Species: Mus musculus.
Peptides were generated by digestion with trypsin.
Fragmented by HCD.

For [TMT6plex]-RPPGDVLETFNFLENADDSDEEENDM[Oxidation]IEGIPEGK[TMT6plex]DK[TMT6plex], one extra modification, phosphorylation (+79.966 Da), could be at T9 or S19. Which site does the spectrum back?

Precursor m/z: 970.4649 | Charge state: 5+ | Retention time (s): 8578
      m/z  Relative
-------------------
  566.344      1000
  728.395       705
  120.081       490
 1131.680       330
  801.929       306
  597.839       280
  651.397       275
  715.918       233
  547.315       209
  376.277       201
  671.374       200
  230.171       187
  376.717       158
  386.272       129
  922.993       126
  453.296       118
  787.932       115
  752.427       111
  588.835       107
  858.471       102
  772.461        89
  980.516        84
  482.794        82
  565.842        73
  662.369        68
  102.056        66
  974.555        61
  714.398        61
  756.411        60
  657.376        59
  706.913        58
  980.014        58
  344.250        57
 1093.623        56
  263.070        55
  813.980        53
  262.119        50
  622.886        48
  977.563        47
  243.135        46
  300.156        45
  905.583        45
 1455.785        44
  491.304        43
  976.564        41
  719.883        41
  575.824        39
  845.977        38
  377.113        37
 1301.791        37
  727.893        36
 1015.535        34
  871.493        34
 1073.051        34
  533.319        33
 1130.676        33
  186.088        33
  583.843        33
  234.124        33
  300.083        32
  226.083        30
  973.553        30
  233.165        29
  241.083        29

Supporting ion data: b9^2+ at 597.839, b11^2+ at 728.395 and b12^2+ at 801.929. Fit: S19, not T9. Assigned site S19: [TMT6plex]-RPPGDVLETFNFLENADDS[Phospho]DEEENDM[Oxidation]IEGIPEGK[TMT6plex]DK[TMT6plex].

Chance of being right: 99%
Annotated peaks: y6^2+ = 566.344; b11^2+ = 728.395; imm(F) = 120.081; y6 = 1131.680; b12^2+ = 801.929; b9^2+ = 597.839; y8^2+ = 651.397; y9^2+ = 715.918; b8^2+ = 547.315; y1 = 376.277; b10^2+ = 671.374; cleaved tag = 230.171; b5^2+ = 376.717; b1 = 386.272; b14^2+ = 922.993; y4^2+ = 453.296; b5 = 752.427; b9-H2O^2+ = 588.835; b13^2+ = 858.471; y10^2+ = 772.461; b15^2+ iso1 = 980.516; b7^2+ = 482.794; b10-H2O^2+ = 662.369; imm(E) = 102.056; int(PEGK[TMT6plex]D) = 756.411; y9-H2O^2+ = 706.913; b15^2+ = 980.014; b8 = 1093.623; int(DM[Oxidation]) = 263.070; y11-CH4SO^2+ = 813.980; int(FN) = 262.119; y7^2+ = 622.886; int(LE) = 243.135; int(IEG) = 300.156; y4 = 905.583; b11 = 1455.785; y2 = 491.304; b11-NH3^2+ = 719.883; y11^2+ = 845.977; int(NDM[Oxidation]) = 377.113; y8 = 1301.791; b16^2+ = 1015.535; b17^2+ = 1073.051; int(NA) = 186.088; int(FN-CO) = 234.124